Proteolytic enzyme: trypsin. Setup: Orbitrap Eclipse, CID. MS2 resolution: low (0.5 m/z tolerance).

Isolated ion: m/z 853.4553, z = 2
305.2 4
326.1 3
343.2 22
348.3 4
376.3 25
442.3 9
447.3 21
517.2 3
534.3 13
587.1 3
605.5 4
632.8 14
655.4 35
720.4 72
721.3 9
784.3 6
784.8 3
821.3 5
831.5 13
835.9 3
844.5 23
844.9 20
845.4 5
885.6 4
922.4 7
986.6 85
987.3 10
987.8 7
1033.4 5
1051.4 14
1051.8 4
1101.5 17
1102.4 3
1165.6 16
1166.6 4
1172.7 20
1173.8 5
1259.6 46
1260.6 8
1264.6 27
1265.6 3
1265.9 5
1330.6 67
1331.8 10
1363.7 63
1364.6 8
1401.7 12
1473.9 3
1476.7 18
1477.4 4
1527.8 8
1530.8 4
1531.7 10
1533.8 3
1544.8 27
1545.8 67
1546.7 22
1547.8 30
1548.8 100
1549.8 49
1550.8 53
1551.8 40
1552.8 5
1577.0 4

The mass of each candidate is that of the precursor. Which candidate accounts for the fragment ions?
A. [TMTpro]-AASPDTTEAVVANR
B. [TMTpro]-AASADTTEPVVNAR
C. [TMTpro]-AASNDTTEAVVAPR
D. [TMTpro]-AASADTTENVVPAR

Choose D, [TMTpro]-AASADTTENVVPAR. Matched b and y fragment ions: 8 for A, 18 for B, 13 for C and 23 for D.

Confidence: firm, 99%
Peak assignments: 343.2: y3, 442.3: y4, 655.4: y6, 784.3: y7, 885.6: y8, 986.6: y9, 1101.5: y10, 1172.7: y11, 1259.6: y12, 1330.6: y13, 376.3: b1, 447.3: b2, 534.3: b3, 605.5: b4, 720.4: b5, 821.3: b6, 922.4: b7, 1051.4: b8, 1165.6: b9, 1264.6: b10, 1363.7: b11, 1531.7: b13, 326.1: y3-NH3, 1033.4: b8-H2O, 348.3: a1, 844.5: precursor-H2O^2, 721.3: b5 isotope, 1102.4: y10 isotope, 1166.6: b9 isotope, 1173.8: y11 isotope, 1260.6: y12 isotope, 1265.6: b10 isotope, 1331.8: y13 isotope, 1364.6: b11 isotope